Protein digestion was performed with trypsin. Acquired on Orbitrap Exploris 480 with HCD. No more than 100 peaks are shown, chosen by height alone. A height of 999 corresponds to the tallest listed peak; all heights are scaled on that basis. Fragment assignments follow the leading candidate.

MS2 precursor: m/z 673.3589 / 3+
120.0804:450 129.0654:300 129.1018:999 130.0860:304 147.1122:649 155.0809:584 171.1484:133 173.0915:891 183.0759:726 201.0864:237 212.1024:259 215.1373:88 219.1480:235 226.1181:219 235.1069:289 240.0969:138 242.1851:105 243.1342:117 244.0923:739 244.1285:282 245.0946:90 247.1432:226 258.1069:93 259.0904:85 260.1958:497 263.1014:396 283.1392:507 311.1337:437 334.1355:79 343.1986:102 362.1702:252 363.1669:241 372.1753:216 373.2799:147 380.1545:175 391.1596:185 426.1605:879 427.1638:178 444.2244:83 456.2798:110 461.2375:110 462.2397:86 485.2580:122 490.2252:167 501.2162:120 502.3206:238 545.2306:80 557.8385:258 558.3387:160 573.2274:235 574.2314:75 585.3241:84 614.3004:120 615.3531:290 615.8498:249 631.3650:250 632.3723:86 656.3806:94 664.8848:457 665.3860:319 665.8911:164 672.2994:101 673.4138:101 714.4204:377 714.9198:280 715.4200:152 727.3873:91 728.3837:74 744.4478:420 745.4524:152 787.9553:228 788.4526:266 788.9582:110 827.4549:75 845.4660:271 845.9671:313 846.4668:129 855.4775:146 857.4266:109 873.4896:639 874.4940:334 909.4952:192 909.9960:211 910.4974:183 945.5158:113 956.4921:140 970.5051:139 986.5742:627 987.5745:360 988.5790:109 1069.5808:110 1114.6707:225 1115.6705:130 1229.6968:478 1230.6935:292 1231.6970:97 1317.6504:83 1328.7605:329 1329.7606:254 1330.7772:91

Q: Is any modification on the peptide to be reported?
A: The answer is no.

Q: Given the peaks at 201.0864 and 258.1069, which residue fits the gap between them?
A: The match is glycine (G): gap 57.0205, residue mass 57.0215.

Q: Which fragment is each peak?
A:
  120.0804 imm. F
  129.0654 AG internal
  129.1018 y1-H2O
  130.0860 y1-NH3
  147.1122 y1
  173.0915 a2
  183.0759 b2-H2O
  201.0864 b2
  215.1373 LE-CO internal
  219.1480 FV-CO internal
  235.1069 DF-CO internal
  240.0969 b3-H2O
  242.1851 y2-H2O
  243.1342 LE internal
  244.0923 GAD internal
  244.1285 DK internal
  245.0946 GAD internal iso1
  247.1432 FV internal
  258.1069 b3
  259.0904 EE internal
  260.1958 y2
  263.1014 DF internal
  311.1337 b4-H2O
  343.1986 VDK internal
  362.1702 DFV internal
  372.1753 ELE internal
  373.2799 y3
  391.1596 GADF internal
  426.1605 b5-H2O
  427.1638 b5-H2O iso1
  456.2798 VDKL internal
  461.2375 DFVV internal
  485.2580 LELE internal
  501.2162 ELEE internal
  502.3206 y4
  557.8385 y9++
  558.3387 y9++ iso1
  573.2274 b6-H2O
  574.2314 b6-H2O iso1
  615.3531 y10++
  615.8498 y10++ iso1
  631.3650 y5
  632.3723 y5 iso1
  664.8848 y11++
  665.3860 y11++ iso1
  665.8911 y11++ iso2
  714.4204 y12++
  714.9198 y12++ iso1
  715.4200 y12++ iso2
  744.4478 y6
  745.4524 y6 iso1
  787.9553 y13++
  788.4526 y13++ iso1
  788.9582 y13++ iso2
  845.4660 y14++
  845.9671 y14++ iso1
  846.4668 y14++ iso2
  855.4775 y7-H2O
  873.4896 y7
  874.4940 y7 iso1
  909.4952 y16++
  909.9960 y16++ iso1
  910.4974 y16++ iso2
  986.5742 y8
  987.5745 y8 iso1
  988.5790 y8 iso2
  1114.6707 y9
  1115.6705 y9 iso1
  1229.6968 y10
  1230.6935 y10 iso1
  1231.6970 y10 iso2
  1328.7605 y11
  1329.7606 y11 iso1

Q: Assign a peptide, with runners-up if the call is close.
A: EAGADFVVDKLELEEIIK - 99%

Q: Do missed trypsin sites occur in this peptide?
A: The missed-cleavage count is 1, with no cut after K10.

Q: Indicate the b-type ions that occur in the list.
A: b2 and b3.

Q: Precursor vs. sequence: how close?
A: The calculated m/z comes out at 673.3613, for an error of -3.5 ppm.